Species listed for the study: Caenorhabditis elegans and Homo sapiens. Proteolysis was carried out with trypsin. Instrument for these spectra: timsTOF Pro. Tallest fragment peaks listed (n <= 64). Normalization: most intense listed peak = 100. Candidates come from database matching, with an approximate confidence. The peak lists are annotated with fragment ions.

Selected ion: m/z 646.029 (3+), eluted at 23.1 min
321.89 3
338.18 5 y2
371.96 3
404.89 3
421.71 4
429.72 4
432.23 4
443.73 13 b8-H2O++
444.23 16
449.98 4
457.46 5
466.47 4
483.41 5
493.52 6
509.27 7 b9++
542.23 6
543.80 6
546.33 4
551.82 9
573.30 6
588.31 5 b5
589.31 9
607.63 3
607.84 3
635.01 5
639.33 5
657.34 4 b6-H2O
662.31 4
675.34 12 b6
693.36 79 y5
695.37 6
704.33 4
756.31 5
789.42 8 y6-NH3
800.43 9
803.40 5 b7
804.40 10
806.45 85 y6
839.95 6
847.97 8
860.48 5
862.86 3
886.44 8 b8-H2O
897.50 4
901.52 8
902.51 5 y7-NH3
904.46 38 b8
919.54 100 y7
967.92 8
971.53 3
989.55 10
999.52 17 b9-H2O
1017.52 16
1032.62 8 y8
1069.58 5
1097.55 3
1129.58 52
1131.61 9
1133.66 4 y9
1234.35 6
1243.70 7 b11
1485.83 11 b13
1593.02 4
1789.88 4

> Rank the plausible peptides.
NKPTFSQTILIQNIYR
Probability correct: 99%

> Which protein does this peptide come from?
Isoform 2 of Splicing factor U2AF 35 kDa subunit (U2AF1, Q01081-2, Homo sapiens), residues 38 to 53; the same sequence is also encoded elsewhere (other genes: 1).

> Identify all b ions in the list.
b5, b6, b7, b8, b9, b11 and b13.